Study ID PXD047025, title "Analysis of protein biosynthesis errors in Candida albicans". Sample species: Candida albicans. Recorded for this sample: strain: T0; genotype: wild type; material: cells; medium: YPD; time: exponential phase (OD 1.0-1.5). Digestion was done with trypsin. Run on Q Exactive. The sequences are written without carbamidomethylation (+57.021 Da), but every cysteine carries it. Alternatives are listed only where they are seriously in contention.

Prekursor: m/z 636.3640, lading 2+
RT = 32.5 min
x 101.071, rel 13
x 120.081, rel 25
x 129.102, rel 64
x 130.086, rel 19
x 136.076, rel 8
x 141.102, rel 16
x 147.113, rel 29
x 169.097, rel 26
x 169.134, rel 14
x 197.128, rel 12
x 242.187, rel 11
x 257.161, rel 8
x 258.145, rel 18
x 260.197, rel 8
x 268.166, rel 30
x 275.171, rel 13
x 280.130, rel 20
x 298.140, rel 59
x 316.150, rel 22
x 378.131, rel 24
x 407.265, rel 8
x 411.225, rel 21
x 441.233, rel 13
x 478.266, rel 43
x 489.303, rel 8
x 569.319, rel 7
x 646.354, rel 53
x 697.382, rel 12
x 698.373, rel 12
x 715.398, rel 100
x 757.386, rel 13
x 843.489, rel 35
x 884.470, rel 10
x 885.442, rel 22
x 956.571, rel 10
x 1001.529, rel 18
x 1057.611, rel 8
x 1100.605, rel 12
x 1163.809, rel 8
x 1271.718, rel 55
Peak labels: 147.11: y1 +K; 275.17: y2 +Q; 489.30: y4 +TL; 715.40: y6 +PE; 843.49: y7 +K; 956.57: y8 +L; 1057.61: y9 +T; 316.15: b3 +(ac)-ATT; 884.47: b8; 129.10: y1-H2O; 130.09: y1-NH3; 257.16: y2-H2O; 258.15: y2-NH3; 697.38: y6-H2O; 698.37: y6-NH3; 298.14: b3-H2O; 411.23: b4-H2O; 1271.72: precursor; 242.19: LK internal; 441.23: PETL internal; 101.07: immonium Q
Plausible peptides: {"(ac)-ATTLKPETLQK": "99%"}
Molecular formula: C56H98N14O19 | Monoisotopic mass: 1270.7133 Da | Precursor error: +0.1 ppm | Matched intensity: 59% | Cleavages seen: 8 of 10 | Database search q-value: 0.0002 | From protein: Large ribosomal subunit protein uL30 (RPL7A, A0A1D8PDL6) | Location: 2-12 | Protein's organism: Candida albicans | Measured neutral mass: 1270.713 Da
Apparently also in the isolation window: APVVQQPAPSFK [z=2] - 169.10: b2; 268.17: b3; 478.27: y4; 646.35: y6; 1100.61: y10